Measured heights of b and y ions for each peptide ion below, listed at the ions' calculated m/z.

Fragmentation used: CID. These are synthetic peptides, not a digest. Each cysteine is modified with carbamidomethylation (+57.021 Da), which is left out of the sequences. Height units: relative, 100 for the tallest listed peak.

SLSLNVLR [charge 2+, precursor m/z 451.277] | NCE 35
[
175.119	4 y1+
201.123	28 b2+
288.203	11 y2+
351.219	6 y6++
387.271	3 y3+
401.239	2 b4+
407.761	1 y7++
501.314	14 y4+
515.282	2 b5+
614.398	12 y5+
701.430	100 y6+
727.435	3 b7+
]

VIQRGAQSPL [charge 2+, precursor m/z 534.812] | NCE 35
[
213.160	5 b2+
229.155	51 y2+
316.187	46 y3+
341.218	3 b3+
420.738	6 b8++
428.735	15 y8++
444.245	6 y4+
469.264	18 b9++
485.277	6 y9++
497.319	10 b4+
515.282	2 y5+
554.341	3 b5+
572.304	5 y6+
625.378	13 b6+
728.405	8 y7+
753.437	75 b7+
840.469	100 b8+
856.464	24 y8+
]

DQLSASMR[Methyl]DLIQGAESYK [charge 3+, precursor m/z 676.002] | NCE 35
[
244.093	18 b2+
263.629	1 y4++
299.148	1 y5++
310.176	2 y2+
357.177	12 b3+
391.688	8 y7++
397.208	5 y3+
444.209	6 b4+
448.230	8 y8++
452.221	3 b8++
504.772	8 y9++
509.735	4 b9++
515.246	4 b5+
526.251	6 y4+
562.285	6 y10++
566.277	37 b10++
597.288	9 y5+
602.278	11 b6+
622.819	68 b11++
647.344	11 y11++
654.309	86 y6+
686.848	4 b12++
712.864	7 y12++
715.359	5 b13++
733.319	3 b7+
750.877	4 b14++
756.380	17 y13++
782.368	47 y7+
791.898	28 y14++
815.399	5 b15++
835.414	71 y15++
858.915	5 b16++
891.956	100 y16++
895.452	13 y8+
903.435	1 b8+
940.446	3 b17++
955.986	2 y17++
1008.536	2 y9+
1018.462	3 b9+
1123.563	3 y10+
1131.546	5 b10+
1244.630	4 b11+
]

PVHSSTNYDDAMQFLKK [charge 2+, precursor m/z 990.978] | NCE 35
[
334.187	10 b3+
388.292	3 y3+
421.219	6 b4+
490.765	4 y8++
501.220	2 b9++
508.251	4 b5+
535.360	7 y4+
558.733	2 b10++
594.252	3 b11++
609.299	4 b6+
659.772	2 b12++
663.419	7 y5+
723.342	12 b7+
737.356	4 y12++
780.872	5 y13++
794.459	8 y6+
797.336	9 b14++
824.388	9 y14++
853.878	8 b15++
865.496	38 y7+
886.405	12 b8+
892.917	100 y15++
917.925	8 b16++
942.451	11 y16++
980.523	21 y8+
1001.432	12 b9+
1095.550	13 y9+
1116.459	31 b10+
1187.496	7 b11+
1258.614	14 y10+
1318.537	9 b12+
1372.657	10 y11+
1446.595	10 b13+
1473.704	11 y12+
1560.736	12 y13+
1593.664	9 b14+
1647.768	18 y14+
1706.748	10 b15+
1784.827	2 y15+
]

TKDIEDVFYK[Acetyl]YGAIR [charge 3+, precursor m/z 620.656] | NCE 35
[
175.119	2 y1+
229.634	1 b4++
230.150	2 b2+
288.203	11 y2+
290.166	6 y5++
351.669	1 b6++
359.240	15 y3+
375.219	14 y6++
401.203	2 b7++
416.262	77 y4+
456.751	37 y7++
458.261	4 b4+
474.737	11 b8++
530.285	26 y8++
556.269	18 b9++
579.325	100 y5+
579.819	33 y9++
587.304	6 b5+
637.332	2 y10++
641.322	59 b10++
701.854	5 y11++
702.330	10 b6+
722.853	53 b11++
749.430	30 y6+
751.364	17 b12++
758.396	1 y12++
786.883	23 b13++
801.399	29 b7+
815.909	2 y13++
843.425	40 b14++
912.494	26 y7+
948.467	24 b8+
1059.562	4 y8+
1111.531	8 b9+
1281.636	3 b10+
]

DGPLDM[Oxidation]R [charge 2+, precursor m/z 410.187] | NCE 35
[
173.056	2 b2+
175.119	3 y1+
270.108	5 b3+
322.154	26 y2+
324.163	100 y5++
352.673	11 y6++
383.193	5 b4+
437.181	50 y3+
498.219	10 b5+
550.265	12 y4+
647.318	6 y5+
]

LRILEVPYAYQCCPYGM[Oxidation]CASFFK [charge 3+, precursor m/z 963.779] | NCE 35
[
294.181	5 y2+
383.277	2 b3+
411.266	1 b7++
441.250	10 y3+
482.207	1 y8++
492.797	2 b8++
496.361	5 b4+
528.282	19 y4+
563.738	2 y9++
599.319	7 y5+
609.848	11 b10++
612.265	31 y10++
625.403	17 b5+
673.877	13 b11++
692.280	26 y11++
724.472	76 b6+
753.892	12 b12++
759.349	18 y6+
772.295	25 y12++
821.524	4 b7+
833.908	26 b13++
836.325	21 y13++
882.434	7 b14++
906.385	11 y7+
917.856	16 y14++
953.375	11 y15++
984.588	16 b8+
1055.625	31 b9+
1065.994	6 b17++
1083.433	100 y17++
1126.470	10 y9+
1132.967	4 y18++
1146.009	4 b18++
1197.489	5 y19++
1218.688	16 b10+
1223.522	59 y10+
1254.031	3 y20++
1310.573	1 y21++
1346.747	22 b11+
1372.112	2 b22++
1383.553	19 y11+
1388.623	1 y22++
1506.777	7 b12+
1543.584	11 y12+
1666.808	8 b13+
1671.642	4 y13+
1834.706	2 y14+
]

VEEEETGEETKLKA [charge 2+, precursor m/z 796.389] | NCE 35
[
229.118	4 b2+
331.234	13 y3+
358.161	12 b3+
459.329	12 y4+
487.203	13 b4+
488.769	5 y9++
553.290	6 y10++
560.377	28 y5+
616.246	10 b5+
617.812	17 y11++
631.275	2 b11++
682.333	100 y12++
687.817	3 b12++
689.419	33 y6+
717.294	13 b6+
746.854	32 y13++
751.865	36 b13++
774.315	11 b7+
818.462	11 y7+
875.483	66 y8+
903.358	16 b8+
976.531	71 y9+
1032.400	14 b9+
1105.573	38 y10+
1133.448	12 b10+
1234.616	24 y11+
1261.543	24 b11+
1363.659	19 y12+
1374.627	99 b12+
]